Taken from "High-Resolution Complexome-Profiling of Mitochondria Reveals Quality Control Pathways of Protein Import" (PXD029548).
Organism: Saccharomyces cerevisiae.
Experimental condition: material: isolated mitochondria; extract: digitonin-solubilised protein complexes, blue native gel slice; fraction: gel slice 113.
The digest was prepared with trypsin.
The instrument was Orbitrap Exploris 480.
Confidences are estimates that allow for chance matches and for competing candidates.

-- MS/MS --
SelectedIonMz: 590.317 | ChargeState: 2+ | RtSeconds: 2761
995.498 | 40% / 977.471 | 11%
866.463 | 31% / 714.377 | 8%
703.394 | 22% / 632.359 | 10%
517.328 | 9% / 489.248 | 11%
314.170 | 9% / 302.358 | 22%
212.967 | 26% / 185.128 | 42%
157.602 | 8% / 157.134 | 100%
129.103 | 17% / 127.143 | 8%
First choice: AIEYADEKLK, probability 0.99
Modifications: none
Calculated mass: 1178.6183 Da
Matched intensity: 78%
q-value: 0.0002
Precursor neutral mass: 1178.619 Da
Marked peaks:
129.103 → y1-H2O
157.134 → a2
185.128 → b2
314.170 → b3
489.248 → y8-H2O++
517.328 → y4
632.359 → y5
703.394 → y6
866.463 → y7
995.498 → y8